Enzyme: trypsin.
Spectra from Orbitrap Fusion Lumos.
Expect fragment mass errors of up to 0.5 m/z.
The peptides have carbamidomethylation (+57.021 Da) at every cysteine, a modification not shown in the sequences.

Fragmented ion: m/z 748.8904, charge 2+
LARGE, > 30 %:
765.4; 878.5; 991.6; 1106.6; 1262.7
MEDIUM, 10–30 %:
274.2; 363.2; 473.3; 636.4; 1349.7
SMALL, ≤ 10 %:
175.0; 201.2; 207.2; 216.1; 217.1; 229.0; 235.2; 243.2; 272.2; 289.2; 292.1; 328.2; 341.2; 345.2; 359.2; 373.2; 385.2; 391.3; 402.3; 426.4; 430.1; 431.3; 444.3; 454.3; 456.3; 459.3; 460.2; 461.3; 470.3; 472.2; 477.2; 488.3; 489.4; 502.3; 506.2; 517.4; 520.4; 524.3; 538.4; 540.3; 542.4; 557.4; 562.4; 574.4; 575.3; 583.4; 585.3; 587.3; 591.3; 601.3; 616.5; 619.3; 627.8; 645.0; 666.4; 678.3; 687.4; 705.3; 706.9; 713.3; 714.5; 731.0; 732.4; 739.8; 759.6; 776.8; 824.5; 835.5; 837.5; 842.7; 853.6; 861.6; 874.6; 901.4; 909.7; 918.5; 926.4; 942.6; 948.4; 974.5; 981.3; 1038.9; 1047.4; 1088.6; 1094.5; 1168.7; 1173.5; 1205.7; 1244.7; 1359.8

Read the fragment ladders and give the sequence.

Charge 2+ and m/z 748.8904 put the neutral mass of the precursor at 1495.766 Da.

y ions read from the C-terminal end; the starting point is water plus a proton (19.018):
y1 175.0: +156.0 = R
y2 289.2: +114.2 = N
y3 402.3: +113.1 = L/I
y4 473.3: +71.0 = A
y5 636.4: +163.1 = Y
y6 765.4: +129.0 = E
y7 878.5: +113.1 = L/I
y8 991.6: +113.1 = L/I
y9 1106.6: +115.0 = D
y10 1205.7: +99.1 = V
y11 1262.7: +57.0 = G
y12 1349.7: +87.0 = S
Delta (MH+ - last y): 147.1 = F

The b ions, taken from the N-terminus, build up from a proton (1.007):
b2 235.2: +234.2 = a gap, perhaps A + Y, or F + S, or H + P, or M(+15.99) + S
b3 292.1: +56.9 = G
b4 391.3: +99.2 = V
b5 506.2: +114.9 = D
b7 732.4: +226.2 = a gap, perhaps E + P, or L/I + L/I

The sequence assigned to this spectrum is FSGVDLIEYALNR, and its computed mass is 1495.767 Da. Telling L from I takes more than these masses.

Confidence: 99%
Fragment assignments: 175.0 y1, 289.2 y2, 402.3 y3, 473.3 y4, 636.4 y5, 765.4 y6, 878.5 y7, 991.6 y8, 1106.6 y9, 1205.7 y10, 1262.7 y11, 1349.7 y12, 235.2 b2, 292.1 b3, 391.3 b4, 506.2 b5, 732.4 b7, 272.2 y2-NH3, 385.2 y3-NH3, 1088.6 y9-H2O, 217.1 b2-H2O, 274.2 b3-H2O, 488.3 b5-H2O, 601.3 b6-H2O, 714.5 b7-H2O, 207.2 a2, 363.2 a4, 591.3 a6, 489.4 b5-H2O isotope